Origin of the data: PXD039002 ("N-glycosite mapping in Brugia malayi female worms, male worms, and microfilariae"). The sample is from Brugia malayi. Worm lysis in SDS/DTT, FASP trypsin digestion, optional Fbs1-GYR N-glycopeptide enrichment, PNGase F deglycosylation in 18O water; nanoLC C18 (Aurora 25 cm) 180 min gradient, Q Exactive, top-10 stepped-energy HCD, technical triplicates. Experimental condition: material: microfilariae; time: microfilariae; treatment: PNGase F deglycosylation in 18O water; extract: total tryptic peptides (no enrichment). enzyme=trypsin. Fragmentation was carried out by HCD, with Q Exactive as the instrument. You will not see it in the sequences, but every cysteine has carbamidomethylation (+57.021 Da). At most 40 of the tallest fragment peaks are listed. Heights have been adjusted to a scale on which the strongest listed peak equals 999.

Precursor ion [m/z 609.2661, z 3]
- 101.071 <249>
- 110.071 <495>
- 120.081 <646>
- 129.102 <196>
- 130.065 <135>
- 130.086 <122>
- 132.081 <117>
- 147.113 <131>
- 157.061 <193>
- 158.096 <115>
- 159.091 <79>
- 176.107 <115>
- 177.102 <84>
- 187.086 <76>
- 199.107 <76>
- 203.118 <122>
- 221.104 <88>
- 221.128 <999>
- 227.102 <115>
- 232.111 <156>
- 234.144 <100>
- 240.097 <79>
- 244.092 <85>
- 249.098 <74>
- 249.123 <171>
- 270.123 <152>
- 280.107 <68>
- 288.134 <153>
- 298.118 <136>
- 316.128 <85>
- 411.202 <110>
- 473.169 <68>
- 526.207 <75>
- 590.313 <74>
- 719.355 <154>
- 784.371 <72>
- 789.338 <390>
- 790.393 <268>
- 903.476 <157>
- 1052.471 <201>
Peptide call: TFMEQHPEMDFSQAK
Estimated probability: 60%
Assignments: 101.071 (Imm-Q) | 110.071 (Imm-H) | 120.081 (Imm-F) | 129.102 (y1-H2O) | 130.086 (y1-NH3) | 147.113 (y1) | 199.107 (int PE-CO) | 221.128 (a2) | 227.102 (int PE) | 249.123 (b2) | 473.169 (int PEMD) | 526.207 (int MEQH) | 789.338 (y13++) | 1052.471 (y9)